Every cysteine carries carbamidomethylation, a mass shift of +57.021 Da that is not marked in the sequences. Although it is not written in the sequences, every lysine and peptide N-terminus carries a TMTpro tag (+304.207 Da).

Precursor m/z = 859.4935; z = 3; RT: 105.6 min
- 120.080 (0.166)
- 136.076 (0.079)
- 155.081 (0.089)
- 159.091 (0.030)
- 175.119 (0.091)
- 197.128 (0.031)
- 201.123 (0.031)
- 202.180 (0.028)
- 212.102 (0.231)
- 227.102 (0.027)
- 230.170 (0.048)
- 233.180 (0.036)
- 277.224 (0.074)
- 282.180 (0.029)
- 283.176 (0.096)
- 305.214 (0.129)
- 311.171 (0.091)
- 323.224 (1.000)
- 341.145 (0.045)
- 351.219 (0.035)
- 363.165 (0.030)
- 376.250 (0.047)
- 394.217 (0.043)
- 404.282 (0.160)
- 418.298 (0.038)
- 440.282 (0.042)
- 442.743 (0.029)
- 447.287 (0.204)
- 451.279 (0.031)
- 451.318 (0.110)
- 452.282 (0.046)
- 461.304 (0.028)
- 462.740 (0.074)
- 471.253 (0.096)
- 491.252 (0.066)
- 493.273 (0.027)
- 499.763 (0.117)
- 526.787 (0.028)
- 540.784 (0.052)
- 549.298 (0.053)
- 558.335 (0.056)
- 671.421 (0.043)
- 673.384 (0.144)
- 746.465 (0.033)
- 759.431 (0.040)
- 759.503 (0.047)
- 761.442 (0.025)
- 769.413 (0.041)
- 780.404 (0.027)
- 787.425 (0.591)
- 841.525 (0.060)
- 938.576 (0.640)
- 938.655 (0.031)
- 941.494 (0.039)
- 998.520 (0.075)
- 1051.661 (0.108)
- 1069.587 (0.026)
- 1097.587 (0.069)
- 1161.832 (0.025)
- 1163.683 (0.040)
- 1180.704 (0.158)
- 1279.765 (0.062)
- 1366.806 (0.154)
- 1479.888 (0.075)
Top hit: AAPENPGGVLSVELPGLLAQLAR
Probability correct: 99%
Formula: C109[13C]7H195N29[15N]2O34
Theoretical neutral mass: 2575.4658 Da
Share of listed intensity explained: 54%
Backbone bonds with an ion: 16 of 22
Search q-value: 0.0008
Taxon: Homo sapiens
Observed mass: 2575.459 Da
Identified fragments:
175.12 → y1
558.34 → y5
671.42 → y6
841.53 → y8
938.58 → y9
1051.66 → y10
1180.70 → y11
1279.77 → y12
1366.81 → y13
1479.89 → y14
376.25 → b1
447.29 → b2
673.38 → b4
787.43 → b5
941.49 → b7
998.52 → b8
1097.59 → b9
1163.68 → y11-NH3
769.41 → b5-H2O
759.43 → a5
1069.59 → a9
155.08 → internal PG
201.12 → internal LS
212.10 → internal NP
227.10 → internal PE
311.17 → internal PGGV
341.15 → internal PEN
305.21 → intact tag

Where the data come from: The origin of the sample is Homo sapiens. Enzymatic digestion was performed using trypsin. Mass spectrometer Orbitrap Exploris 480, fragmentation HCD.